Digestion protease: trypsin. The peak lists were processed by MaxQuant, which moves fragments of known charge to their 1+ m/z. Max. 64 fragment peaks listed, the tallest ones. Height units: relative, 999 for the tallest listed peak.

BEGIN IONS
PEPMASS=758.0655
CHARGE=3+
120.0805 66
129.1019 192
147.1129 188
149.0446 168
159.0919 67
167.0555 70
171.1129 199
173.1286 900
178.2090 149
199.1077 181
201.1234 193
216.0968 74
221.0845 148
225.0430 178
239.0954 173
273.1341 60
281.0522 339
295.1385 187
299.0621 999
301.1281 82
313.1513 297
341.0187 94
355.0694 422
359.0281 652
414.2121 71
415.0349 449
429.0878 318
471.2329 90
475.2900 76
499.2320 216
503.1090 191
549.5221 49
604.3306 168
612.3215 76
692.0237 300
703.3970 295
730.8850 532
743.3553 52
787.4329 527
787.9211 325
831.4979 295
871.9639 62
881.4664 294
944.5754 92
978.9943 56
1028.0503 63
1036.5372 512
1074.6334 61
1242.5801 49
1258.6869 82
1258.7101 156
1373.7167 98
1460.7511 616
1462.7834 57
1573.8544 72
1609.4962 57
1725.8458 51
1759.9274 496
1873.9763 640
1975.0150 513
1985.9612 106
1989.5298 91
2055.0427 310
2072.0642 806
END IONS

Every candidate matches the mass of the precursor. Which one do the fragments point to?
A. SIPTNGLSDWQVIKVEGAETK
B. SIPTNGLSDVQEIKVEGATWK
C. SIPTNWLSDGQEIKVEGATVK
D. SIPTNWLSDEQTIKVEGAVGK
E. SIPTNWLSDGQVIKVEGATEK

Result: C, SIPTNWLSDGQEIKVEGATVK. Tally of matched b and y ions: 7 for A, 7 for B, 18 for C, 13 for D and 13 for E.

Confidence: 99%
Fragment assignments: 129.1019 y(1)-H2O+, 147.1129 y(1)+, 159.0919 immonium W, 171.1129 int(PT-CO), 173.1286 a(2)+, 199.1077 int(PT), 201.1234 b(2)+, 216.0968 int(TN), 273.1341 int(NW-CO), 295.1385 int(PTN-H2O), 301.1281 int(NW), 313.1513 int(PTN), 414.2121 int(NWL), 475.2900 y(5)+, 499.2320 int(PTNW), 604.3306 y(6)+, 703.3970 y(7)+, 730.8850 y(14)++, 787.4329 y(15)++, 831.4979 y(8)+, 871.9639 y(16)-NH3++, 881.4664 b(8)-H2O+, 944.5754 y(9)+, 978.9943 y(18)-H2O++, 1036.5372 y(19)++, 1258.7101 y(12)+, 1373.7167 y(13)+, 1460.7511 y(14)+, 1573.8544 y(15)+, 1759.9274 y(16)+, 1873.9763 y(17)+, 1975.0150 y(18)+, 2055.0427 y(19)-NH3+, 2072.0642 y(19)+